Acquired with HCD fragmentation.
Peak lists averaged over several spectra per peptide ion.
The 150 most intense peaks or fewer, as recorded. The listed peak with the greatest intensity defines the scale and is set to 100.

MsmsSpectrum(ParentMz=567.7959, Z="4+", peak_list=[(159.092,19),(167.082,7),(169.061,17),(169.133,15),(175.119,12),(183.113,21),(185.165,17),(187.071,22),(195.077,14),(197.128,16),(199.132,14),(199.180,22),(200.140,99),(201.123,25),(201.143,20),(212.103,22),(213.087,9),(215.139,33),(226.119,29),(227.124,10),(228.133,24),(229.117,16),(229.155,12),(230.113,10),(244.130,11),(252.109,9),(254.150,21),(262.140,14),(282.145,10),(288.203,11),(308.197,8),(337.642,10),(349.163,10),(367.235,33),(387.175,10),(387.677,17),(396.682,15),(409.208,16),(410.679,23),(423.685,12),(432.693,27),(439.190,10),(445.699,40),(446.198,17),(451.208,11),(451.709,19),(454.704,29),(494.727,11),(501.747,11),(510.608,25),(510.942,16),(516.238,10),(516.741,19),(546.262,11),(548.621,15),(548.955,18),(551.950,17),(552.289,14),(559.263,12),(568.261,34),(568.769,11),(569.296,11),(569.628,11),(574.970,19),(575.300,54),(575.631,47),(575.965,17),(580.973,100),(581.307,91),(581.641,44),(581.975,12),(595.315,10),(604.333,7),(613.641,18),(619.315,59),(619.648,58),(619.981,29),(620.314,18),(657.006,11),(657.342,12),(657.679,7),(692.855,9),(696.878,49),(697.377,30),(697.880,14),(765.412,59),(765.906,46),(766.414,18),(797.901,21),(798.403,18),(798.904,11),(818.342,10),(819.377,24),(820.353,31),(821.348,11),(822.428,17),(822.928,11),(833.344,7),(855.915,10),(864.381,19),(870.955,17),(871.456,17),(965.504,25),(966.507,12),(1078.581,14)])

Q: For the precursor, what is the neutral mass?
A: Subtract 1.00728 from the m/z and multiply the result by 4: 2267.154 Da.

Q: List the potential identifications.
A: EGLIDPNHSVQIGIRTEFDK [confident, 99%]

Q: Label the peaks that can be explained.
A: 169.061 -> b2-18 | 187.071 -> b2 | 244.130 -> y2-18 | 262.140 -> y2 | 282.145 -> b3-18 | 349.163 -> int(PNH) | 409.208 -> y3 | 510.608 -> y13(3+) | 510.942 -> y13(3+)+i | 548.621 -> y14(3+) | 548.955 -> y14(3+)+i | 580.973 -> y15(3+) | 581.307 -> y15(3+)+i | 581.641 -> y15(3+)+2i | 581.975 -> y15(3+)+3i | 595.315 -> y10-17(2+) | 619.315 -> y16(3+) | 619.648 -> y16(3+)+i | 619.981 -> y16(3+)+2i | 620.314 -> y16(3+)+3i | 657.006 -> y17(3+) | 657.342 -> y17(3+)+i | 657.679 -> y17(3+)+2i | 696.878 -> y12(2+) | 697.377 -> y12(2+)+i | 697.880 -> y12(2+)+2i | 765.412 -> y13(2+) | 765.906 -> y13(2+)+i | 766.414 -> y13(2+)+2i | 822.428 -> y14(2+) | 822.928 -> y14(2+)+i | 870.955 -> y15(2+) | 871.456 -> y15(2+)+i | 965.504 -> y8 | 966.507 -> y8+i | 1078.581 -> y9

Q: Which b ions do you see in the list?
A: b2.

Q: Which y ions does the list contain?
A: y2, y3, y8, y9, y12, y13, y14, y15, y16 and y17.